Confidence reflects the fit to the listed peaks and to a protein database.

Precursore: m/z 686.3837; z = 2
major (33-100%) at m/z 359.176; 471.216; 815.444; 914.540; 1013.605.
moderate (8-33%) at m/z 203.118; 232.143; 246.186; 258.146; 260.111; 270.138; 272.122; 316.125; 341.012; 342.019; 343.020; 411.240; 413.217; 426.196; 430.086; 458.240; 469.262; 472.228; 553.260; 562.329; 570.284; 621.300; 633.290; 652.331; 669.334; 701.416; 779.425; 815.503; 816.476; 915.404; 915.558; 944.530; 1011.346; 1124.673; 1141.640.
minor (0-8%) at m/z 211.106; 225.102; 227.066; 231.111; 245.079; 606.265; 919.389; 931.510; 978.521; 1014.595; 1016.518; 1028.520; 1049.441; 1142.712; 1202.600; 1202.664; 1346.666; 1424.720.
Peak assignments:
- y2 +VK, 246.19
- y7, 701.42
- y9 +VN, 914.54
- y10 +V, 1013.61
- y11 +Q, 1141.64
- b3 +VMQ, 359.18
- b4 +V, 458.24
- y11-H2O 2+, 562.33
- a2, 203.12
Hits:
* VMQVVNADAVVVK (90%)
Chemical formula: C60H106N16O18S; Share of listed intensity explained: 36%; Backbone bonds with an ion: 5 of 12; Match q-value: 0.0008

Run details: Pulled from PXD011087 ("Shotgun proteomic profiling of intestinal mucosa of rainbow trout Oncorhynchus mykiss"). Taxonomy: Oncorhynchus mykiss. The enzyme used for digestion was trypsin. Spectra were acquired on TripleTOF 5600.